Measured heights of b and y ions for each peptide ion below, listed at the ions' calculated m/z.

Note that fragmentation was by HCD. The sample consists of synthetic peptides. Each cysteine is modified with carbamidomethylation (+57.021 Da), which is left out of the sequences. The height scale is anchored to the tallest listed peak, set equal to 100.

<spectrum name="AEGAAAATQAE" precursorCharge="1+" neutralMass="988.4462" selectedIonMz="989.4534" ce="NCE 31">
<peaks>
<Peak mz="201.09" height="13" assignment="b2"/>
<Peak mz="258.11" height="30" assignment="b3"/>
<Peak mz="329.15" height="58" assignment="b4"/>
<Peak mz="347.16" height="22" assignment="y3"/>
<Peak mz="400.18" height="62" assignment="b5"/>
<Peak mz="448.20" height="17" assignment="y4"/>
<Peak mz="471.22" height="100" assignment="b6"/>
<Peak mz="519.24" height="18" assignment="y5"/>
<Peak mz="542.26" height="63" assignment="b7"/>
<Peak mz="590.28" height="12" assignment="y6"/>
<Peak mz="643.30" height="32" assignment="b8"/>
<Peak mz="771.36" height="36" assignment="b9"/>
<Peak mz="842.40" height="19" assignment="b10"/>
</peaks>
</spectrum>

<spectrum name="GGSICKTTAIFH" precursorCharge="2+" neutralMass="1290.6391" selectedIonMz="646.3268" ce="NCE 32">
<peaks>
<Peak mz="156.08" height="100" assignment="y1"/>
<Peak mz="202.08" height="7" assignment="b3"/>
<Peak mz="303.15" height="39" assignment="y2"/>
<Peak mz="315.17" height="4" assignment="b4"/>
<Peak mz="416.23" height="6" assignment="y3"/>
<Peak mz="438.72" height="1" assignment="b9^2"/>
<Peak mz="475.20" height="2" assignment="b5"/>
<Peak mz="487.27" height="4" assignment="y4"/>
<Peak mz="489.25" height="10" assignment="y8^2"/>
<Peak mz="545.79" height="3" assignment="y9^2"/>
<Peak mz="588.31" height="6" assignment="y5"/>
<Peak mz="589.31" height="4" assignment="y10^2"/>
<Peak mz="603.29" height="3" assignment="b6"/>
<Peak mz="617.82" height="2" assignment="y11^2"/>
<Peak mz="689.36" height="13" assignment="y6"/>
<Peak mz="704.34" height="5" assignment="b7"/>
<Peak mz="805.39" height="3" assignment="b8"/>
<Peak mz="817.46" height="11" assignment="y7"/>
<Peak mz="876.42" height="15" assignment="b9"/>
<Peak mz="977.49" height="16" assignment="y8"/>
<Peak mz="989.51" height="15" assignment="b10"/>
<Peak mz="1090.57" height="1" assignment="y9"/>
<Peak mz="1136.58" height="10" assignment="b11"/>
</peaks>
</spectrum>

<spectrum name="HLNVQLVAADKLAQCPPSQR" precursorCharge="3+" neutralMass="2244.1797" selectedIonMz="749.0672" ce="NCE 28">
<peaks>
<Peak mz="175.12" height="8" assignment="y1"/>
<Peak mz="251.15" height="68" assignment="b2"/>
<Peak mz="353.21" height="2" assignment="b6^2"/>
<Peak mz="365.19" height="10" assignment="b3"/>
<Peak mz="402.74" height="8" assignment="b7^2"/>
<Peak mz="464.26" height="19" assignment="b4"/>
<Peak mz="487.26" height="2" assignment="y4"/>
<Peak mz="584.32" height="79" assignment="y5"/>
<Peak mz="592.32" height="15" assignment="b5"/>
<Peak mz="592.81" height="18" assignment="y10^2"/>
<Peak mz="650.33" height="3" assignment="y11^2"/>
<Peak mz="651.88" height="24" assignment="b12^2"/>
<Peak mz="685.85" height="7" assignment="y12^2"/>
<Peak mz="687.40" height="18" assignment="b13^2"/>
<Peak mz="705.40" height="29" assignment="b6"/>
<Peak mz="721.36" height="17" assignment="y13^2"/>
<Peak mz="744.35" height="44" assignment="y6"/>
<Peak mz="751.43" height="8" assignment="b14^2"/>
<Peak mz="770.90" height="15" assignment="y14^2"/>
<Peak mz="804.47" height="31" assignment="b7"/>
<Peak mz="827.44" height="12" assignment="y15^2"/>
<Peak mz="831.44" height="13" assignment="b15^2"/>
<Peak mz="872.40" height="36" assignment="y7"/>
<Peak mz="875.51" height="17" assignment="b8"/>
<Peak mz="891.47" height="26" assignment="y16^2"/>
<Peak mz="941.00" height="13" assignment="y17^2"/>
<Peak mz="943.44" height="65" assignment="y8"/>
<Peak mz="946.55" height="15" assignment="b9"/>
<Peak mz="998.03" height="100" assignment="y18^2"/>
<Peak mz="1054.57" height="26" assignment="y19^2"/>
<Peak mz="1056.53" height="29" assignment="y9"/>
<Peak mz="1061.57" height="22" assignment="b10"/>
<Peak mz="1184.62" height="4" assignment="y10"/>
<Peak mz="1299.65" height="3" assignment="y11"/>
<Peak mz="1370.68" height="3" assignment="y12"/>
<Peak mz="1441.72" height="4" assignment="y13"/>
</peaks>
</spectrum>

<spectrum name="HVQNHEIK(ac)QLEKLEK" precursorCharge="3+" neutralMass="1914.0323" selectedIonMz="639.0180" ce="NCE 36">
<peaks>
<Peak mz="147.11" height="41" assignment="y1"/>
<Peak mz="237.13" height="49" assignment="b2"/>
<Peak mz="276.16" height="9" assignment="y2"/>
<Peak mz="308.65" height="40" assignment="b5^2"/>
<Peak mz="373.17" height="100" assignment="b6^2"/>
<Peak mz="389.24" height="9" assignment="y3"/>
<Peak mz="429.71" height="14" assignment="b7^2"/>
<Peak mz="479.24" height="31" assignment="b4"/>
<Peak mz="514.77" height="46" assignment="b8^2"/>
<Peak mz="517.33" height="28" assignment="y4"/>
<Peak mz="578.80" height="30" assignment="b9^2"/>
<Peak mz="616.30" height="25" assignment="b5"/>
<Peak mz="635.34" height="8" assignment="b10^2"/>
<Peak mz="646.38" height="22" assignment="y5"/>
<Peak mz="718.91" height="10" assignment="y11^2"/>
<Peak mz="745.34" height="15" assignment="b6"/>
<Peak mz="759.46" height="28" assignment="y6"/>
<Peak mz="820.45" height="12" assignment="b13^2"/>
<Peak mz="858.42" height="13" assignment="b7"/>
<Peak mz="887.52" height="12" assignment="y7"/>
<Peak mz="889.49" height="10" assignment="y14^2"/>
<Peak mz="1057.63" height="27" assignment="y8"/>
</peaks>
</spectrum>